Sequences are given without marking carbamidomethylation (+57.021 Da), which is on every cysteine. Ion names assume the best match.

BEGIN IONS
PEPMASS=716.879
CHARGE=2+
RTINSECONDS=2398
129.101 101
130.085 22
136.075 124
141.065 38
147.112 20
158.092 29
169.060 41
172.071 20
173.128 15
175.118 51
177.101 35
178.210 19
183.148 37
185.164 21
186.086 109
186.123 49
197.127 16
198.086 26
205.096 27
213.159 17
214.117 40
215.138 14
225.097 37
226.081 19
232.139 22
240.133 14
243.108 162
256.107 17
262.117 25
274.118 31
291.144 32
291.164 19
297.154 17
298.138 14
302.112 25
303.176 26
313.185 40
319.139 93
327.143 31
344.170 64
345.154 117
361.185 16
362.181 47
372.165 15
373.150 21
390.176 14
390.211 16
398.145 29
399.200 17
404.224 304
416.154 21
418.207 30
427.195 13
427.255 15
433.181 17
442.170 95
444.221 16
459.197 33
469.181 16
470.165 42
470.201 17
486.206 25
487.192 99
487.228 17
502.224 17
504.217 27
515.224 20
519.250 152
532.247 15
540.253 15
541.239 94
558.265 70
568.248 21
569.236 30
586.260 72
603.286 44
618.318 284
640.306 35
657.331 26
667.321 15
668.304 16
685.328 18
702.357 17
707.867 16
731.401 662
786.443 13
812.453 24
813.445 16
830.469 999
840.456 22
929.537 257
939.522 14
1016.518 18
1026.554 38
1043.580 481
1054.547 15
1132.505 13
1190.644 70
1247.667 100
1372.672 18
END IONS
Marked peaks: 175.118 y1 +R | 232.139 y2 +G | 303.176 y3 +A | 404.224 y4 +T | 519.250 y5 +D | 618.318 y6 +V | 731.401 y7 +I | 830.469 y8 +V | 929.537 y9 +V | 1043.580 y10 +N | 1190.644 y11 +F | 1247.667 y12 +G | 186.086 b2 +AN | 243.108 b3 +G | 390.176 b4 +F | 504.217 b5 +N | 603.286 b6 +V | 702.357 b7 +V | 502.224 y5-NH3 | 812.453 y8-H2O | 813.445 y8-NH3 | 1026.554 y10-NH3 | 169.060 b2-NH3 | 225.097 b3-H2O | 226.081 b3-NH3 | 372.165 b4-H2O | 373.150 b4-NH3 | 486.206 b5-H2O | 487.192 b5-NH3 | 586.260 b6-NH3 | 685.328 b7-NH3 | 158.092 a2 | 362.181 a4 | 707.867 precursor-H2O^2+ | 172.071 NG internal | 177.101 GF-CO internal | 185.164 VI-CO internal | 186.123 NV-CO internal | 205.096 GF internal | 213.159 VI internal | 214.117 NV internal | 262.117 FN internal | 313.185 NVV internal | 319.139 NGF internal | 361.185 FNV internal | 418.207 GFNV internal | 427.255 VIVD internal | 433.181 NGFN internal
Ranked matches:
1. ANGFNVVIVDTAGR - 99%
Modifications: none; Elemental formula: C62H101N19O20; Intensity explained: 75%; Species: Flavobacterium johnsoniae; Precursor neutral mass: 1431.743 Da; Residues the ladder does not order: A1-N2

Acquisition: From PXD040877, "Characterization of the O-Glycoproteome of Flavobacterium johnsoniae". The sample was sourced from Flavobacterium johnsoniae UW101. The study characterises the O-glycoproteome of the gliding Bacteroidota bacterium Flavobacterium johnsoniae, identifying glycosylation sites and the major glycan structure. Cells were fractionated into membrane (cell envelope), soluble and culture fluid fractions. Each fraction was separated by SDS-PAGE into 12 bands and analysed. Conditions of this sample: strain: UW101; extract: SDS-PAGE gel bands, trypsin digest. Proteolytic enzyme: trypsin. What were the spectra measured on? Orbitrap Fusion Lumos.